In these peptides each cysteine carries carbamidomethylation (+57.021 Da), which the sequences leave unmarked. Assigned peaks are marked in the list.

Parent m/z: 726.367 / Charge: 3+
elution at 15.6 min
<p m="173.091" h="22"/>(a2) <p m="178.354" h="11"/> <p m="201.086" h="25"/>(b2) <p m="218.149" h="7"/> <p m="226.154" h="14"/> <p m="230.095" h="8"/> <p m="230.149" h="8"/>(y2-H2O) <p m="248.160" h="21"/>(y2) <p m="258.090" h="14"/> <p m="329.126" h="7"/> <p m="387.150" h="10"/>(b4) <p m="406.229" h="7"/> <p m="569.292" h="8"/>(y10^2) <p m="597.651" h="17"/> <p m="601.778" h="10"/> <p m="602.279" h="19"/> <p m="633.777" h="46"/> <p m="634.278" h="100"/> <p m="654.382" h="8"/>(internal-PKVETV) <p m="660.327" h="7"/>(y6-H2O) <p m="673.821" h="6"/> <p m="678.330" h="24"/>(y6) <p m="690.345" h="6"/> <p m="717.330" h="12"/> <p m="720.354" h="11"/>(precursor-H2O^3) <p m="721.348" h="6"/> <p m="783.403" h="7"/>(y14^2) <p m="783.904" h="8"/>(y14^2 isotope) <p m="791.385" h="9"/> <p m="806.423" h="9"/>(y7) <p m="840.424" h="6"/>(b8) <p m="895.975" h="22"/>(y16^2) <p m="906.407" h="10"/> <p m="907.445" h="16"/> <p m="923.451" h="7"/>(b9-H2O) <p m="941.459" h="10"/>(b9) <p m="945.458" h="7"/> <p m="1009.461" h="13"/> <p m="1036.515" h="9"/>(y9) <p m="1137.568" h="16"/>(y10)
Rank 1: AEADPKVETVTETKTEAETK
Reliability: 99%
Formula: C91H153N23O38
Calculated mass: 2176.0747 Da
Share of listed intensity explained: 41%
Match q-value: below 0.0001
Observed mass: 2176.079 Da

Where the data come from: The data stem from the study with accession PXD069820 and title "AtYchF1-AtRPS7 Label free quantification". The sample material stems from Arabidopsis thaliana. Total protein from 11-day-old whole seedlings, chloroform-methanol precipitation, urea lysis, DTT/iodoacetamide, overnight tryptic digestion, C18 desalting; label-free LC-MS/MS on an Orbitrap Fusion Lumos. Proteolysis was carried out with trypsin. The fragmentation method was HCD, and the measurements were made on Orbitrap Fusion Lumos.